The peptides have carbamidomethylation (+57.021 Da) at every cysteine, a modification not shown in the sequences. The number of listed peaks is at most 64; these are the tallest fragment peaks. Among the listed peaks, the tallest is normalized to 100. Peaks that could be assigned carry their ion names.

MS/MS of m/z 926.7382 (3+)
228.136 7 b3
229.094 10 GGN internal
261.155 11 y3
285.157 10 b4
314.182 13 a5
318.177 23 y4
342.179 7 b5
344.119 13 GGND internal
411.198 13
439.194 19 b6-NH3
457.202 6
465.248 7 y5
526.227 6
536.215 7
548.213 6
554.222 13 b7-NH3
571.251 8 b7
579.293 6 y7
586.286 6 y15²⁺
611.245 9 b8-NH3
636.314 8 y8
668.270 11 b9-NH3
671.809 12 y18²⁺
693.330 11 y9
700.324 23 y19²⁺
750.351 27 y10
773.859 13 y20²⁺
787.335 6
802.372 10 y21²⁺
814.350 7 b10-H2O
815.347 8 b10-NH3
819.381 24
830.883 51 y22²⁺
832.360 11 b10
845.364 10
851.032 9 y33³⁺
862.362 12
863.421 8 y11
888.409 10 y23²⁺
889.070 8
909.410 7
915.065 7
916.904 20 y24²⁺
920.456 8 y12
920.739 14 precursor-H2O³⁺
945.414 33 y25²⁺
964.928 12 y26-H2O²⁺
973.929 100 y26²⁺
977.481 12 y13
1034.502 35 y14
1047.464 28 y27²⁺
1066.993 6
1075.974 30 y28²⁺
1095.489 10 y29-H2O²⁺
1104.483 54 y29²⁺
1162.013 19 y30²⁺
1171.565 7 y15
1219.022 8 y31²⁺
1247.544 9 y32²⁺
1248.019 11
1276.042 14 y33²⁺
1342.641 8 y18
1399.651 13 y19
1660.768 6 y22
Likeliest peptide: GGLGGNDGGFGGGDGGFGGGGHGGGLGGGGGFGGGK
Conf.: high, 99%
Competing matches: none close
Chemical formula: C115H164N40O42; Calculated monoisotopic mass: 2777.1927 Da; Matched intensity: 86%; Backbone bonds with an ion: 28 of 35; Source protein: Glycine-rich cell wall structural protein 1.8-like (PSYICH_LOCUS6022, A0A9P0CP03); Location: 170-205; Measured neutral mass: 2777.193 Da

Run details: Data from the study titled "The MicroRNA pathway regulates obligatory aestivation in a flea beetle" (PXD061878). Source species: Psylliodes chrysocephalus. Sample conditions: material: whole body, adult females (pool of 4). The peptides result from digestion with trypsin. The peptide ions were fragmented by HCD; the mass spectrometer was Q Exactive.